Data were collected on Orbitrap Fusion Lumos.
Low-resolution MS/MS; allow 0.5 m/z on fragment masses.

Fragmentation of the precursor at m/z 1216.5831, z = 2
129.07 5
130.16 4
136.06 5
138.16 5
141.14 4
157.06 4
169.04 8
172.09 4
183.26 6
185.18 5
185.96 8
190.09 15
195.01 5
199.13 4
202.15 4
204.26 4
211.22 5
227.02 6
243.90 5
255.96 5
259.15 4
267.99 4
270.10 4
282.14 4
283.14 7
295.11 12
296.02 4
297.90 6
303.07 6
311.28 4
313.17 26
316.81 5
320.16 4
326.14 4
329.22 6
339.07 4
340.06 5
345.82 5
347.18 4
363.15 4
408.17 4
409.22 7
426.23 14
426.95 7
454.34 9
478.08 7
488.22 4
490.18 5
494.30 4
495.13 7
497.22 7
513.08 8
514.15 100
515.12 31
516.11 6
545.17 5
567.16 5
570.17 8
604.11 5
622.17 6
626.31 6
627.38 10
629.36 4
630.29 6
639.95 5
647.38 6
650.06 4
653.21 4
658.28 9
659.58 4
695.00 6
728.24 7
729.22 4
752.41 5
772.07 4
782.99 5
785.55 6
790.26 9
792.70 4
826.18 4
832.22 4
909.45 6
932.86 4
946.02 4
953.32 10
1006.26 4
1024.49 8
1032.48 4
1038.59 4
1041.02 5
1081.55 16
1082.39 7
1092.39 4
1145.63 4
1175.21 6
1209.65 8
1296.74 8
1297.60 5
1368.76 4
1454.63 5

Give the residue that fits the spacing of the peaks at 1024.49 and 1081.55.
With a residue mass of 57.02, glycine (G) matches the gap of 57.06.

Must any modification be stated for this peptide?
Yes, the peptide is modified: acetylation on the N-terminus and oxidation on M1.

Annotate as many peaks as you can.
ion	m/z
y5	514.15
y6	627.38
y7	790.26
y8	953.32
y9	1024.49
y10	1081.55
y11	1209.65
y12	1296.74
y14	1454.63
b1	190.09
b2	303.07
y1-H2O	157.06
y5-NH3	497.22
imm Y	136.06
y5 isotope	515.12
y10 isotope	1082.39
y12 isotope	1297.60

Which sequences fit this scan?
{"[+42.0106]-M[+15.9949]IPSQISYSASQGAYYIPGQGR": "confident, 99%"}

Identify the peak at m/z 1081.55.
Peak m/z 1081.55 -> y10: the last 10 residues (GAYYIPGQGR), charge 1+.

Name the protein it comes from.
Eukaryotic translation initiation factor 4 gamma 1 (Eif4g1, Q6NZJ6), residues 96 to 117.

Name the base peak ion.
m/z 514.15, ion y5, the last 5 residues (PGQGR), charge 1+.